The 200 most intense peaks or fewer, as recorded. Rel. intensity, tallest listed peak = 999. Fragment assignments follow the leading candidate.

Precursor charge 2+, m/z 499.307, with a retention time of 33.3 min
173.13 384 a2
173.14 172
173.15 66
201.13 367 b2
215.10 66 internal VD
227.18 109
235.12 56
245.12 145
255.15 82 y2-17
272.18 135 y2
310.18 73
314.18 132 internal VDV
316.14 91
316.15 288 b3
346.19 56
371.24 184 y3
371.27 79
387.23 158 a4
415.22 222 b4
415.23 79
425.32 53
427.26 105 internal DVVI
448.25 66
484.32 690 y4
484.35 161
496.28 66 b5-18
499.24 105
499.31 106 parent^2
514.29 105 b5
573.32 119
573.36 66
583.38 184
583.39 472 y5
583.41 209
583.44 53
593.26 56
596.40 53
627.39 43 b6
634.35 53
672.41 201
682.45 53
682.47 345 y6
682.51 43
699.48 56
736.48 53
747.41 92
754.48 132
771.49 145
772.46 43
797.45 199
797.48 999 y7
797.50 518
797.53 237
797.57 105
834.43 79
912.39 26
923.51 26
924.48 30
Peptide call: TVDVVIVPR
Chance of being right: 99%
PTMs: none | Formula: C45H80N12O13 | Theoretical neutral mass: 996.5968 Da | Matched intensity: 54% | Neutral mass: 996.599 Da

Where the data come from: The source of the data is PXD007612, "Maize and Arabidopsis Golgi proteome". The study's record names Arabidopsis thaliana and Zea mays. Digestion enzyme: trypsin. The instrument in this experiment was TripleTOF 5600.